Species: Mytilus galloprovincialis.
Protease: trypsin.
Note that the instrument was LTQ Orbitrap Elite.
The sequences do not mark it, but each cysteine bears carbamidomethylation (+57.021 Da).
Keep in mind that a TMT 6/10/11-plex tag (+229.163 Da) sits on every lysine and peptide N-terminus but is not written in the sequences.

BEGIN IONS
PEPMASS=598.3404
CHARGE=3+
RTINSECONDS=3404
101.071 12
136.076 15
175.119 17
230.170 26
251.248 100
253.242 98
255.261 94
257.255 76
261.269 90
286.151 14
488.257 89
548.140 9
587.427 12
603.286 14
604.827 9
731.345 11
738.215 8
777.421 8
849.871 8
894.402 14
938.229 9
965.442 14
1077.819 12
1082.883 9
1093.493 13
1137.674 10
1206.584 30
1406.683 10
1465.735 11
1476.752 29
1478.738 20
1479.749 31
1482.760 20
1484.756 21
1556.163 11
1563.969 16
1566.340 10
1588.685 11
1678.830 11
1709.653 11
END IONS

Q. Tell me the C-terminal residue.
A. Arginine, R.

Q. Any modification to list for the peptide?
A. No.

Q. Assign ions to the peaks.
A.
- 175.119: y1 +R
- 488.257: y4 +GQQ
- 603.286: y5 +D
- 731.345: y6 +Q
- 894.402: y7 +Y
- 965.442: y8 +A
- 1093.493: y9 +Q
- 1206.584: y10 +L
- 587.427: b1 +K
- 286.151: y2-NH3
- 101.071: immonium Q
- 136.076: immonium Y
- 230.170: intact tag

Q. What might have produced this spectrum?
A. KLQAYQDGQQR
Est. probability: 99%
Next best: none found